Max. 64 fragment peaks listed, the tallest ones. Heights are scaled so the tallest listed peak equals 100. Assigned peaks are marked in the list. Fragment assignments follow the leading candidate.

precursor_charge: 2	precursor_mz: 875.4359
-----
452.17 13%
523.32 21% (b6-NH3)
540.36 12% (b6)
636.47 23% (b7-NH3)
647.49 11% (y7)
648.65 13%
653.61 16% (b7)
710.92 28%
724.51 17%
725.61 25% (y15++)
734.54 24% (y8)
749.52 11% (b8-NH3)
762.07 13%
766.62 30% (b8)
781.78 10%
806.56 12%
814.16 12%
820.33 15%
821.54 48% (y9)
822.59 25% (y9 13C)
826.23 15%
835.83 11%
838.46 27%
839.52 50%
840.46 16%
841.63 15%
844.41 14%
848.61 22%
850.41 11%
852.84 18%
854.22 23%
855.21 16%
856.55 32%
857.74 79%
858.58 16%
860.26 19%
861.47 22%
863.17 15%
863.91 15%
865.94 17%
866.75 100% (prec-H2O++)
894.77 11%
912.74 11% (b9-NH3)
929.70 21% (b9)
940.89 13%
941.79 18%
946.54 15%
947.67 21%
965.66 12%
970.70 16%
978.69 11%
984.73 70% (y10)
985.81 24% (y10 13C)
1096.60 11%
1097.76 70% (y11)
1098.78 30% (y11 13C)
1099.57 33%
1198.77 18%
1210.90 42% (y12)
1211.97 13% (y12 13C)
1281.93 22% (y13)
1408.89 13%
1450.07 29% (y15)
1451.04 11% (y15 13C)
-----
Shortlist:
1) QGDPAALLYSSGTTGPSK, 90%
Modifications: none; Molecular formula: C75H120N20O28; Theoretical neutral mass: 1748.8581 Da; Error: -0.5 ppm; Explained intensity: 47%; Order not shown by the fragments: Q1-D3, P4-A5, G12-K18

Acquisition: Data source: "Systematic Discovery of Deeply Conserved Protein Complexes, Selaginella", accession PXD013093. The analysed material came from Selaginella moellendorffii. Sample details: run type: fraction series; material: green tissue; extract: native protein extract, size exclusion chromatography; fraction: SEC fraction 26. The protein sample was treated with trypsin for digestion. These spectra were measured on Orbitrap Fusion Lumos. MS2 resolution: low (0.5 m/z tolerance).